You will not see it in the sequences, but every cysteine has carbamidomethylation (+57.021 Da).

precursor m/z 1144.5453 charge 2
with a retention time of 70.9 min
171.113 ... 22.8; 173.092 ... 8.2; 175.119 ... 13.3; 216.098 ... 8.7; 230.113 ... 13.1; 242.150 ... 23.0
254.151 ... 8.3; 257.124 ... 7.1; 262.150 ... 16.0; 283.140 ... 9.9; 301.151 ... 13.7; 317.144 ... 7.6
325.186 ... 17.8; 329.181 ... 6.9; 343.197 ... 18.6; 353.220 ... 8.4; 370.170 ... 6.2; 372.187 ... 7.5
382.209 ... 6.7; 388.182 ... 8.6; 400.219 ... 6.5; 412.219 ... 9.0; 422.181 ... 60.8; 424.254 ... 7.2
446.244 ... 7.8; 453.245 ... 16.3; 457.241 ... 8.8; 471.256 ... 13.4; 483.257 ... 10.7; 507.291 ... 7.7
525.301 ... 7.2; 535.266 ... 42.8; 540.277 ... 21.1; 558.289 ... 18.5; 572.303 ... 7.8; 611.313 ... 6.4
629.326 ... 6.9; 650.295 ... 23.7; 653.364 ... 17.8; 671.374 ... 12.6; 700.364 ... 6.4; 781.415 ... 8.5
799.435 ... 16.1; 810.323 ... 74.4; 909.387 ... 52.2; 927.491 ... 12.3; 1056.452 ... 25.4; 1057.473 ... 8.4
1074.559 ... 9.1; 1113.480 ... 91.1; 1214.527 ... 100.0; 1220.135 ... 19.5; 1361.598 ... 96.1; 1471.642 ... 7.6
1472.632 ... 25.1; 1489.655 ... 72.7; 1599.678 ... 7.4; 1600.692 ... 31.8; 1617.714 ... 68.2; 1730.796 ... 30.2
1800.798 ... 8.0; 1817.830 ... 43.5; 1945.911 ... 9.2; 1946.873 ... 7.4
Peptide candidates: {"AVATQSLQQFTGFVCDICSR": "99%"}
PTMs: only the fixed ones
Error: +1.5 ppm
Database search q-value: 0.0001
Source protein: C2H2-type domain-containing protein (PSYICH_LOCUS9423, A0A9P0CY45)
Order not fixed by the main ion series: A1-V2
Fragment assignments: 1214.527 is y10, 1361.598 is y11, 1113.480 is y9, 810.323 is y6, 1489.655 is y12, 1617.714 is y13, 422.181 is y3, 909.387 is y7, 1817.830 is y15, 535.266 is y4, 1600.692 is y13-NH3, 1730.796 is y14, 1056.452 is y8, 1472.632 is y12-NH3, 650.295 is y5, 242.150 is b3, 171.113 is b2, 540.277 is b6-H2O, 343.197 is b4, 558.289 is b6, 325.186 is b4-H2O, 653.364 is b7-H2O, 453.245 is b5-H2O, 799.435 is b8, 262.150 is y2, 301.151 is internal-ATQ, 471.256 is b5, 175.119 is y1, 230.113 is internal-TQ, 671.374 is b7, 927.491 is b9, 283.140 is internal-ATQ-H2O, 1074.559 is b10, 457.241 is internal-QSLQ, 216.098 is internal-QS, 388.182 is internal-ATQS, 781.415 is b8-H2O, 173.092 is internal-AT, 1800.798 is y15-NH3, 1471.642 is y12-H2O, 317.144 is internal-TQS, 257.124 is internal-QQ, 329.181 is internal-QSL, 400.219 is internal-VATQ

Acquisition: organism=Psylliodes chrysocephalus. Proteolytic enzyme: trypsin. The instrument in this experiment was Q Exactive; ions were fragmented by HCD.